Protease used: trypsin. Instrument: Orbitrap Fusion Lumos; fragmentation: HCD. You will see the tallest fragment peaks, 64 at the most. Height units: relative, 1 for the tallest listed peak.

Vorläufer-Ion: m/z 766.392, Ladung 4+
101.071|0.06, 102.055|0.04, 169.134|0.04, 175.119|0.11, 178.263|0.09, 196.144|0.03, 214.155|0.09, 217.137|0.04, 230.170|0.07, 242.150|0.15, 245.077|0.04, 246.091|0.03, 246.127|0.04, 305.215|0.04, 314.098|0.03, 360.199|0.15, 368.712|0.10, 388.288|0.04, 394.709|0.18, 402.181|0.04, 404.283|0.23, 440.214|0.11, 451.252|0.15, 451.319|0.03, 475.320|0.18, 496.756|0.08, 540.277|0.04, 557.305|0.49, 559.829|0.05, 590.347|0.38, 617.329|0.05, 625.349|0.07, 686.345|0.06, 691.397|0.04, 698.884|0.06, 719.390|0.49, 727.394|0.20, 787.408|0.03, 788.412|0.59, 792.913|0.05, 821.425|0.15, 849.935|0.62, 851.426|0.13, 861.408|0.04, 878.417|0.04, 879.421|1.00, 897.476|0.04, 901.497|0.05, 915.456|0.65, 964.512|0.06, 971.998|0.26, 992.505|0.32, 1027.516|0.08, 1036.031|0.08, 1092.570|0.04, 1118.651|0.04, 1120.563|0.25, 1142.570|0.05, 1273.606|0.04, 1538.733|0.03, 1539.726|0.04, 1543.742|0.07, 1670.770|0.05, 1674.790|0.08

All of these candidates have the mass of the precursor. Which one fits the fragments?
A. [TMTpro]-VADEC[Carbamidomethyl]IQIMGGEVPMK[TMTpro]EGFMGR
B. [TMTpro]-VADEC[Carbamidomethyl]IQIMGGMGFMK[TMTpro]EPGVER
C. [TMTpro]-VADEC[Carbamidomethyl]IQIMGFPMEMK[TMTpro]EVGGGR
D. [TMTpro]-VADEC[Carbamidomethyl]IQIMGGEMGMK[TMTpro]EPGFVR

It's B: [TMTpro]-VADEC[Carbamidomethyl]IQIMGGMGFMK[TMTpro]EPGVER. The number of matched b and y ions is 15 for A, 22 for B, 14 for C and 15 for D.

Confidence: secure
Matched peaks: y1 at 175.12 | y5 at 557.31 | y6 at 686.35 | y7 at 1118.65 | y7 2+ at 559.83 | y8 2+ at 625.35 | y9 2+ at 698.88 | y10 2+ at 727.39 | y11 2+ at 792.91 | y12 2+ at 821.43 | y13 2+ at 849.94 | y14 2+ at 915.46 | y15 2+ at 972.00 | y16 2+ at 1036.03 | y17 2+ at 1092.57 | b1 at 404.28 | b2 at 475.32 | b3 at 590.35 | b4 at 719.39 | b5 at 879.42 | b6 at 992.51 | b7 at 1120.56 | y5-NH3 at 540.28 | y16-NH3 2+ at 1027.52 | b5-H2O at 861.41 | a4 at 691.40 | a5 at 851.43 | a6 at 964.51 | internal IQ-CO at 214.16 | internal IQ at 242.15 | internal DE at 245.08 | internal MGG at 246.09 | internal C[Carbamidomethyl]IQ at 402.18 | imm. Q at 101.07 | imm. E at 102.06 | cleaved tag at 305.22